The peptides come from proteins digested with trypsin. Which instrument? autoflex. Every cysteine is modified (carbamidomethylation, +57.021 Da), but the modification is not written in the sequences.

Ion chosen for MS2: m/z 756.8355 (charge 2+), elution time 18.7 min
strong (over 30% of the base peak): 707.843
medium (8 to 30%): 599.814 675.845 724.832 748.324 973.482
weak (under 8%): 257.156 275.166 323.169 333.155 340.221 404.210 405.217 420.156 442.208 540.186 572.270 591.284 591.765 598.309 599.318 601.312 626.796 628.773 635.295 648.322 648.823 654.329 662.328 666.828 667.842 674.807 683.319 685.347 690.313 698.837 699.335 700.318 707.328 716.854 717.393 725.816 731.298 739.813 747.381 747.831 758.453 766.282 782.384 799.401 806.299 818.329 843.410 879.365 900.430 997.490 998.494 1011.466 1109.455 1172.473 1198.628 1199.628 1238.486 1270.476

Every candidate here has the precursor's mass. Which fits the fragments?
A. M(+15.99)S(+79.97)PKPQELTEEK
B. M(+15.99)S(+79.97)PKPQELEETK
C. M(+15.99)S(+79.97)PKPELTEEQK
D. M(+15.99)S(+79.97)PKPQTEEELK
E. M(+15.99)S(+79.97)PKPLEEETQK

C: M(+15.99)S(+79.97)PKPELTEEQK.

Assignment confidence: 99%
Peaks accounted for: y(2) 275.17, y(3) 404.21, b(4)-H3PO4 442.21, b(4) 540.19, y(10)^2 599.81, y(11)-NH3^2 674.81, y(11)^2 683.32, parent-H3PO4^2 707.84, parent-CH4SO^2 724.83, y(6) 747.38, parent-H2O^2 747.83, parent-NH3^2 748.32, b(6) 766.28, b(7) 879.37, y(8) 973.48, b(9)-H3PO4 1011.47, b(9) 1109.46, y(10) 1198.63, b(10) 1238.49